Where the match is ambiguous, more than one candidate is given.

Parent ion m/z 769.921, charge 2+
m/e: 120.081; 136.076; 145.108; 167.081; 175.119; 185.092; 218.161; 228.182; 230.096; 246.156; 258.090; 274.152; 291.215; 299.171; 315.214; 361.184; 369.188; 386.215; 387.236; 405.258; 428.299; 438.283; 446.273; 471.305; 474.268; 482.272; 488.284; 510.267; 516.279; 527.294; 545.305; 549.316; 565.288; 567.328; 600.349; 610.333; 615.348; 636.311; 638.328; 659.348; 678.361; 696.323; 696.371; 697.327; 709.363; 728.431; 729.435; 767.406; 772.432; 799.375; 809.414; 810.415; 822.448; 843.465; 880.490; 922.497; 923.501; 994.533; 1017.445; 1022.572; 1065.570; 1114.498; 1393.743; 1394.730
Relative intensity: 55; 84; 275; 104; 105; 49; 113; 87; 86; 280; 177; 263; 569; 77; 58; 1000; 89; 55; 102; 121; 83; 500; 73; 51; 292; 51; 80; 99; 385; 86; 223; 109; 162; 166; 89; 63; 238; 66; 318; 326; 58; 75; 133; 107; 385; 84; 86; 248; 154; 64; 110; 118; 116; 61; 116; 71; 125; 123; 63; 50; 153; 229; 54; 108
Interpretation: [+144.1021]-TDIANLAEEFK[+144.1021]
Chance of being right: 99%
Formula: C63[13C]6H111N15[15N]2O22
Intensity explained: 51%
From protein: Aconitate hydratase, mitochondrial (Aco2, Q99KI0)
Location: 313-323
Protein's organism: Mus musculus
Neutral mass: 1537.827 Da
Order not shown by the fragments: none
Peak identities:
120.081,imm. F
145.108,cleaved tag
218.161,a1
246.156,b1
291.215,y1
299.171,int(IAN)
361.184,b2
438.283,y2
446.273,a3
474.268,b3
527.294,b4-H2O
545.305,b4
549.316,y3-H2O
567.328,y3
659.348,b5
678.361,y4-H2O
696.371,y4
767.406,y5
772.432,b6
843.465,b7
880.490,y6
994.533,y7
1065.570,y8

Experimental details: Sample species: Mus musculus. Proteolysis: trypsin. Acquisition instrument: Q Exactive.